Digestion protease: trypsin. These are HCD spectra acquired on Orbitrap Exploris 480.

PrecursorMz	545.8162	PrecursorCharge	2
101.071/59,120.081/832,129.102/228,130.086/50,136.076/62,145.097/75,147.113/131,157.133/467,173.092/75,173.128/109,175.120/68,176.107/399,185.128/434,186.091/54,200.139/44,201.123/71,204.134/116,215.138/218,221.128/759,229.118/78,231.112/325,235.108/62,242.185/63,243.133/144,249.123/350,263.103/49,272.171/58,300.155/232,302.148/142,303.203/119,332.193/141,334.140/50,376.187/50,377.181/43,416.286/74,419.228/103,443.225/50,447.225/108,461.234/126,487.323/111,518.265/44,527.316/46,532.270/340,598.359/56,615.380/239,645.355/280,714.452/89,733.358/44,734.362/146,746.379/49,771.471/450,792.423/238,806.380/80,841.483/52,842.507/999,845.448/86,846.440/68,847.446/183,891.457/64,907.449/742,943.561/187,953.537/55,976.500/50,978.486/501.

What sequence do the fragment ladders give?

A neutral mass of 1089.618 Da follows from the precursor at m/z 545.8162 with charge 2+.

y ladder, starting at 19.018 for water plus a proton, read from the C-terminus:
y1 147.113: +128.095 = K
y 303.203: +156.090 = possibly R, or G + V (order not shown)
y 416.286: +113.083 = L/I
y 487.323: +71.037 = A
y 615.380: +128.057 = Q
y 714.452: +99.072 = V
y 771.471: +57.019 = G
y 842.507: +71.036 = A
y 943.561: +101.054 = T
Step from the last y ion to MH+: 147.06 = F

The b ladder begins at 1.007 (a proton) and is read from the N-terminus:
b2 249.123: +248.116 = possibly F + T (order not shown)
b 377.181: +128.058 = possibly Q, or A + G (order not shown)
b 845.448: +468.267 = residues not identified by this step
Mass difference, last b ion to MH+ minus H2O: 227.17 = possibly K + V (order not shown)

The complement of y 303.203 lies 57.02 from b 845.448: G
The complement of y 147.113 lies 99.07 from b 845.448: V

Matched to FTAGVQALGVK, 1089.618 Da calc. The ladders do not distinguish L from I.

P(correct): 0.99
Peak annotations: y_9 at 842.507, immonium F at 120.081, a_2 at 221.128, y_8 at 771.471, b_2 at 249.123, b_2-H2O at 231.112, y_6 at 615.380, y_1-H2O at 129.102, y_10 at 943.561, b_3-H2O at 302.148, y_1 at 147.113, y_3 at 303.203, y_5 at 487.323, y_7 at 714.452, b_9 at 845.448, internal TA at 173.092, internal TA-CO at 145.097, y_4 at 416.286, immonium Q at 101.071, y_6-NH3 at 598.359, y_1-NH3 at 130.086, b_4 at 377.181
Likely interfering peptide: IADFLAEQGK, charge 2, m/z 546.29; its peaks: b_2 at 185.128, y_2 at 204.134, b_3 at 300.155, y_3 at 332.193, b_4 at 447.225, y_4 at 461.234, y_5 at 532.270, y_6 at 645.355, y_7 at 792.423, y_8 at 907.449, y_9 at 978.486